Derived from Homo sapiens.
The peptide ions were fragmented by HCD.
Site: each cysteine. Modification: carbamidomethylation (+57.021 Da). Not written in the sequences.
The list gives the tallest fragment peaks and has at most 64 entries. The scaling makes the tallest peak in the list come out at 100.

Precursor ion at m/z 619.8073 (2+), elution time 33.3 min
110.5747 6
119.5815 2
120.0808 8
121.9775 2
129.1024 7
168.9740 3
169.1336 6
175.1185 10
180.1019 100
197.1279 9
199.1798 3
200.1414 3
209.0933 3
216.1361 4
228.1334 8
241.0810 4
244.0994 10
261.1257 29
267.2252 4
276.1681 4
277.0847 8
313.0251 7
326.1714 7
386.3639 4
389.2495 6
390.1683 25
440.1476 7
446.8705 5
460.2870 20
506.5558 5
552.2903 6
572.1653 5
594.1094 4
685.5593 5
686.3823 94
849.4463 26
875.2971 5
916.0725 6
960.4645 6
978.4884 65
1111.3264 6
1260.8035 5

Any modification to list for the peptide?
Yes, list oxidation on M2.

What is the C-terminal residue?
Arginine, i.e. R.

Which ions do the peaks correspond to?
mz,ion
686.3823,y6
978.4884,y8
261.1257,b2
849.4463,y7
390.1683,b3
460.2870,y4
175.1185,y1
197.1279,b2-CH4SO
277.0847,int. M(+15.99)E
440.1476,int. M(+15.99)EY
326.1714,b3-CH4SO
389.2495,y3
276.1681,y2

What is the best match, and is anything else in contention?
LM(+15.99)EYPEAITR
Match confidence: very strong, 99%

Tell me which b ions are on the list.
b2 and b3.